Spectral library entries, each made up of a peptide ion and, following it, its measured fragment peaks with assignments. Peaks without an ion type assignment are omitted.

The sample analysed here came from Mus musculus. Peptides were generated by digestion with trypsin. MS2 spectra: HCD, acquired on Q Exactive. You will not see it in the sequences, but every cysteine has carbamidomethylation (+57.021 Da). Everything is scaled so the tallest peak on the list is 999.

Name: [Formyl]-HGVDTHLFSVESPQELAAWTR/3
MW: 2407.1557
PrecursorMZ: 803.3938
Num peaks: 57
159.092 104 W immonium
159.113 184 int SV-CO
166.061 357 b1
175.119 325 y1
185.092 100 int SP
187.108 115 int SV
198.124 155 int PQ-CO
223.082 380 b2
226.119 680 int PQ
239.114 99 int TH
259.140 109 y2-NH3
276.169 180 y2
294.156 106 a3
322.151 146 b3
329.140 173 b6-H2O++
338.146 539 b6++
352.198 100 int THL
355.161 476 int PQE
385.682 151 b7-H2O++
394.688 438 b7++
419.168 122 b4-H2O
437.178 324 b4
442.192 94 int ESPQ
445.219 89 y3-NH3
462.245 282 y3
468.227 219 b8++
502.733 629 b9-H2O++
511.738 281 b9++
520.215 200 b5-H2O
527.772 117 y9-NH3++
533.283 514 y4
536.283 252 y9++
552.268 98 b10-H2O++
604.320 826 y5
647.290 250 a6
657.274 308 b6-H2O
675.284 627 b6
717.405 654 y6
760.374 128 a7
770.364 113 b7-H2O
788.368 451 b7
846.447 781 y7
935.437 296 b8
957.480 250 y8-NH3
974.504 401 y8
1004.460 240 b9-H2O
1022.471 111 b9
1071.558 999 y9
1103.527 169 b10-H2O
1158.591 496 y10
1250.578 149 b11
1269.625 92 y11-H2O
1287.634 296 y11
1319.598 150 b12-H2O
1337.614 99 b12
1473.730 132 y13
1620.806 86 y14
P(correct): 0.90

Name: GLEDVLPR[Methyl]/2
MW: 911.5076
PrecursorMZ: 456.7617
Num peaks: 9
171.112 28 b2
172.108 93 y1-NH3
189.135 26 y1
269.161 621 y2-NH3
282.145 999 b3-H2O
286.187 339 y2
300.156 13 b3
382.245 30 y3-NH3
399.272 179 y3
P(correct): 0.90

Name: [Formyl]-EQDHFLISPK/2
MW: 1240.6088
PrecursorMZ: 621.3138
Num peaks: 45
157.097 88 int SP-CO
158.045 97 b1
185.092 95 int SP
201.123 21 int IS
225.098 62 int DH-CO
226.155 294 y2-H2O
227.139 39 y2-NH3
244.165 999 y2
253.093 45 int DH
257.137 36 int HF-CO
258.109 23 a2
261.160 40 int FL
268.093 46 b2-H2O
285.134 88 int HF
286.103 61 b2
313.187 47 y3-H2O
331.197 467 y3
383.121 25 b3-H2O
398.218 33 int HFL
400.162 60 int DHF
421.251 19 y7++
444.282 67 y4
461.277 16 int FLIS
510.194 197 a4
511.303 29 int HFLI
513.245 45 int DHFL
520.181 45 b4-H2O
521.166 47 b4-NH3
538.189 511 b4
557.366 97 y5
657.262 120 a5
667.248 70 b5-H2O
668.233 49 b5-NH3
685.257 543 b5
704.433 130 y6
770.346 45 a6
780.332 52 b6-H2O
781.319 37 b6-NH3
798.340 406 b6
841.493 58 y7
883.433 26 a7
911.425 113 b7
956.518 42 y8
980.443 109 b8-H2O
998.454 38 b8
P(correct): 0.90